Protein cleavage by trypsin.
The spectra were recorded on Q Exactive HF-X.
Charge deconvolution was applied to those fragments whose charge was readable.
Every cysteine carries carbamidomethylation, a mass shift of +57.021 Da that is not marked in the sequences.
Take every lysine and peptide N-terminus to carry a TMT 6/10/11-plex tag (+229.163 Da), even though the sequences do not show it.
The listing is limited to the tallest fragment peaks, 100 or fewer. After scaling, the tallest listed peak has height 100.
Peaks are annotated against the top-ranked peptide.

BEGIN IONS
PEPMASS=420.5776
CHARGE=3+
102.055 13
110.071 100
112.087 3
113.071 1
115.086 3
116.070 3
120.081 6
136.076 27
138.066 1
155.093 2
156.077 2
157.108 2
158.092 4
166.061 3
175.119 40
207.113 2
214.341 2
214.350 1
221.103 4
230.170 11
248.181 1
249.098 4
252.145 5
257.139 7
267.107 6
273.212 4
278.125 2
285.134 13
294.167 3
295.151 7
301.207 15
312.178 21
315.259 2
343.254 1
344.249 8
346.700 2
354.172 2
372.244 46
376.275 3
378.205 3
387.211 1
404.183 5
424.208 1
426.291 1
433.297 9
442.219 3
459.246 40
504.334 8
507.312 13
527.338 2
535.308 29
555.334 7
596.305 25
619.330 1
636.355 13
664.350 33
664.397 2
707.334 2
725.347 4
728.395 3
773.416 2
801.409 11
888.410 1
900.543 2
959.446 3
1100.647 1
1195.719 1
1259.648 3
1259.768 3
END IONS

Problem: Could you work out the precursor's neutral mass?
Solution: Subtract 1.00728 from the m/z and multiply the result by 3: 1258.711 Da.

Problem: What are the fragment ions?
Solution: [(110.071, "imm. H"), (102.055, "imm. E"), (230.170, "cleaved tag"), (433.297, "y2"), (504.334, "y3"), (555.334, "b3-CH4SO"), (376.275, "y1"), (315.259, "a1"), (426.291, "b2-CH4SO"), (619.330, "b3"), (343.254, "b1")]

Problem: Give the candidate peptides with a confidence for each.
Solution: {"IM(ox)EHAGK": "98%"}

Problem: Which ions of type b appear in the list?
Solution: b1 and b3.

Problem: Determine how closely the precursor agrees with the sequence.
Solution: The calculated m/z is 420.5776, so the error is 0.0 ppm.

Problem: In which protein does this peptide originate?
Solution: U5 small nuclear ribonucleoprotein 200 kDa helicase (SNRNP200, O75643), residues 712 to 718.

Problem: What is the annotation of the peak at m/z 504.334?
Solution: For m/z 504.334, the assignment is y3: the last 3 residues (AGK), charge 1+.